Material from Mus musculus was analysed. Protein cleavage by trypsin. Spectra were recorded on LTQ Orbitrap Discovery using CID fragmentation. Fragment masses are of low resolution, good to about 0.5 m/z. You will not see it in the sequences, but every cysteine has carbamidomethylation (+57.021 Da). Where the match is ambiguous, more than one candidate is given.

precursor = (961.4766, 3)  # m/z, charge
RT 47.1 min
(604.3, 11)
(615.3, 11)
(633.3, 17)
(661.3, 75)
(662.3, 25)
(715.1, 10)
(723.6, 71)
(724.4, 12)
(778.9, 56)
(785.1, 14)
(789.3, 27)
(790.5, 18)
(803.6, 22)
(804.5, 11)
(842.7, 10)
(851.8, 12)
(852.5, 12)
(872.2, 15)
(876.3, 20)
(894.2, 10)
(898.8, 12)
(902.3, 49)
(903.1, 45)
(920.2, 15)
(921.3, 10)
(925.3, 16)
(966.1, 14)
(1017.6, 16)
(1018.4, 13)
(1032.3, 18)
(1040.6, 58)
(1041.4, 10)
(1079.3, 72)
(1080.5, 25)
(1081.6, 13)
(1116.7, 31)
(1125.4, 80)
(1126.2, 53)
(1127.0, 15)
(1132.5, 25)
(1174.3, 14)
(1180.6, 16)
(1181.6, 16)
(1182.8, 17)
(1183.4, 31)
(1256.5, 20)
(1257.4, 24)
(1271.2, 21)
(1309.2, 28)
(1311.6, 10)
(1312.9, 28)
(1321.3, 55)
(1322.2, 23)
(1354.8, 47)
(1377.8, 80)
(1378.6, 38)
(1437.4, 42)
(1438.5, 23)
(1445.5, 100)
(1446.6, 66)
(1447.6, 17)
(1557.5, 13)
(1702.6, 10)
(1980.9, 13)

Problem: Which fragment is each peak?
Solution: 1445.5 (y12) | 1377.8 (y23^2+) | 1125.4 (y19^2+) | 661.3 (y5) | 1079.3 (b9) | 723.6 (y12^2+) | 1446.6 (y12 M+1) | 1040.6 (y17^2+) | 1321.3 (y22^2+) | 902.3 (y7) | 1354.8 (b23^2+) | 1437.4 (b12) | 1183.4 (y20^2+) | 789.3 (y6) | 1080.5 (b9 M+1) | 1132.5 (y9) | 662.3 (y5 M+1) | 1438.5 (b12 M+1) | 876.3 (b15^2+) | 1256.5 (y21^2+) | 633.3 (b5) | 1180.6 (b10) | 785.1 (b7-H2O) | 1980.9 (b17) | 851.8 (y14^2+) | 604.3 (y4) | 842.7 (y14-H2O^2+) | 1702.6 (y14)

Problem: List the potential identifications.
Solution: KLEFDGLYITEQPSEDDIKGQWDR
Probability correct: 0.99

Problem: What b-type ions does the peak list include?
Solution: b5, b9, b10, b12, b15, b17 and b23.

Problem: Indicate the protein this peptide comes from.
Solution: Ryanodine receptor 2 (Ryr2, E9Q401), residues 4608 to 4631 (other genes whose proteins hold it: 1).

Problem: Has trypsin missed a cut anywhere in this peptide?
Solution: 2 in total, after K1 and K19.